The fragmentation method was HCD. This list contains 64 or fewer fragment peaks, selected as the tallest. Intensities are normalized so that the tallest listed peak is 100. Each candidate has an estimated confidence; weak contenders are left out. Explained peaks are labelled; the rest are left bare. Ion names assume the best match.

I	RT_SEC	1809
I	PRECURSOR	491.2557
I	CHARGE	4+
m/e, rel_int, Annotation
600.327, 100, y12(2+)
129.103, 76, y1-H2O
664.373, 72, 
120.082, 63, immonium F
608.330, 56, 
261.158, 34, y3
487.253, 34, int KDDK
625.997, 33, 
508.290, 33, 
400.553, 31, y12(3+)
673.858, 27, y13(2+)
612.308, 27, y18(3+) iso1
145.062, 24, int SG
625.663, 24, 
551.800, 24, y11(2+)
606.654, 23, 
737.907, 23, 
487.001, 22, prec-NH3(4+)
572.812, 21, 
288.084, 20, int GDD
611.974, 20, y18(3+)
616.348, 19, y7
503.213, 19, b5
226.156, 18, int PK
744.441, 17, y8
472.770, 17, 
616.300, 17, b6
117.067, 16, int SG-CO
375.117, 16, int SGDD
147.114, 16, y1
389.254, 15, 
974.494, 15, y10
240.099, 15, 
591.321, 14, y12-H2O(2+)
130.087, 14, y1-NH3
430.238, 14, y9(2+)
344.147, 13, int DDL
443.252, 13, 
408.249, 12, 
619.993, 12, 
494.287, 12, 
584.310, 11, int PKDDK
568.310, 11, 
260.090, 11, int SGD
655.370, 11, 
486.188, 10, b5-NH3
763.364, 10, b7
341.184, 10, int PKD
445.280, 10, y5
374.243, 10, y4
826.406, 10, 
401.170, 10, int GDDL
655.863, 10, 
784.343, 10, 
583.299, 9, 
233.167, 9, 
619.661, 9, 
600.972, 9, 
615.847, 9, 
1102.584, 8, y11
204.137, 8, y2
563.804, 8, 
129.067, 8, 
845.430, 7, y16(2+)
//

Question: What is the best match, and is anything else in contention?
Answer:
1. KSGDDLFPKDDKGNAIGGK (confident, 99%)

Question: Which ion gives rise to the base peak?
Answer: The ion y12(2+) accounts for m/z 600.327: the last 12 residues (PKDDKGNAIGGK), charge 2+.

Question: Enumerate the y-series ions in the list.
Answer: y1, y2, y3, y4, y5, y7, y8, y9, y10, y11, y12, y13, y16 and y18.

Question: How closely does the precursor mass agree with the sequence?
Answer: The m/z should be 491.2536 in theory, so the error is +4.2 ppm.

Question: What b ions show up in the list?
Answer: b5, b6 and b7.